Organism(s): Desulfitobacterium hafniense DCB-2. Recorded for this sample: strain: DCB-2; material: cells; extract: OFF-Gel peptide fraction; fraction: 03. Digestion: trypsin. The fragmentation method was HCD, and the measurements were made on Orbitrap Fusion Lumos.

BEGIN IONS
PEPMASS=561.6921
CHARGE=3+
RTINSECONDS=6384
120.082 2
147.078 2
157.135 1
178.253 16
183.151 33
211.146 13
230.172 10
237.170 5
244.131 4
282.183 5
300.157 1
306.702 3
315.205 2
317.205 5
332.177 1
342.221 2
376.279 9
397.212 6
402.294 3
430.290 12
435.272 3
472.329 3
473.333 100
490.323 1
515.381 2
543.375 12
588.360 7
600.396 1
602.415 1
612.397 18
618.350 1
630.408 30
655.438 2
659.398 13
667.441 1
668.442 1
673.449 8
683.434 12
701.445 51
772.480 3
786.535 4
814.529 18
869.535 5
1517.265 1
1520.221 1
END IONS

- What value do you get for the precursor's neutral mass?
  The calculation (m/z − 1.00728) × 3 returns 1682.054 Da.

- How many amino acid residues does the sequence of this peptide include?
  Residues: 12.

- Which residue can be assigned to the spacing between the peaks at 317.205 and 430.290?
  Delta = 113.085; match: leucine or isoleucine (L/I) (residue mass 113.084).

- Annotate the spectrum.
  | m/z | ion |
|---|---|
| 183.151 | internal IP-28 |
| 211.146 | internal IP |
| 230.172 | cleaved tag |
| 237.170 | y2^2 |
| 282.183 | internal AIP |
| 300.157 | internal IAD |
| 317.205 | b1 |
| 376.279 | y1 |
| 397.212 | internal PIAD |
| 402.294 | a2 |
| 430.290 | b2 |
| 435.272 | y6^2 |
| 473.333 | y2 |
| 515.381 | a3 |
| 543.375 | b3 |
| 588.360 | y3 |
| 602.415 | a4 |
| 612.397 | b4-18 |
| 630.408 | b4 |
| 659.398 | y4 |
| 673.449 | a5 |
| 683.434 | b5-18 |
| 701.445 | b5 |
| 772.480 | y5 |
| 786.535 | a6 |
| 814.529 | b6 |
| 869.535 | y6 |

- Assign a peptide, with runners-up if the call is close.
  (tmt)-SLISAIPIADPK(tmt)
Confidence: 99%
Alternative assignments: none in contention